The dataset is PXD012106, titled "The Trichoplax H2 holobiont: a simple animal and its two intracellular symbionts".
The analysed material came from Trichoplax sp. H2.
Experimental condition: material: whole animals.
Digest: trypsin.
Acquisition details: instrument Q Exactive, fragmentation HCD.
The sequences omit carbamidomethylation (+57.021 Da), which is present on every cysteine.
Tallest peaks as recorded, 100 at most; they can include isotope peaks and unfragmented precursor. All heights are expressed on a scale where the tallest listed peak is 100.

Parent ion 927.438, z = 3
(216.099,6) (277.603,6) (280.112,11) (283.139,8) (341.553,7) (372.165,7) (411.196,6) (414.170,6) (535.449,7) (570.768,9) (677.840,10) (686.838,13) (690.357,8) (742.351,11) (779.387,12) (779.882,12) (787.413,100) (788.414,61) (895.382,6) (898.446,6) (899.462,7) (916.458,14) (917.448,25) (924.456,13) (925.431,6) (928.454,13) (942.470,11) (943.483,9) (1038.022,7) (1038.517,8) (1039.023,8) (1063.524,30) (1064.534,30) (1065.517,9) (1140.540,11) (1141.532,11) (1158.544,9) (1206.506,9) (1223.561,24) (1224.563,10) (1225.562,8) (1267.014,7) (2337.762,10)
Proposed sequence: AYHEQLTVSEITNACFEPANQMVK, 0.90
Modified residues: only the fixed ones
Molecular formula: C120H186N32O40S2
Theoretical neutral mass: 2779.2946 Da
Explained intensity: 75%
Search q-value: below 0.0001
Residues whose order the peaks leave open: A1-H3, Q5-L6, T7-V8, S9-E10, I11-T12, N13-A14, A19-K24
Fragment ions: 216.099 [internal TN]; 283.139 [internal PAN]; 372.165 [b3]; 411.196 [internal PANQ]; 570.768 [b10-H2O 2+]; 677.840 [b12-H2O 2+]; 686.838 [b12 2+]; 690.357 [y6]; 742.351 [b6]; 779.387 [b14 2+]; 779.882 [b14 2+ 13C]; 787.413 [y7]; 788.414 [y7 13C]; 898.446 [y8-H2O]; 916.458 [y8]; 924.456 [b8-H2O]; 925.431 [b8-NH3]; 942.470 [b8]; 1063.524 [y9]; 1064.534 [y9 13C]; 1140.540 [y20 2+]; 1141.532 [b10-NH3]; 1158.544 [b10]; 1206.506 [y10-NH3]; 1223.561 [y10]; 1224.563 [y10 13C]; 1225.562 [y10 13C2]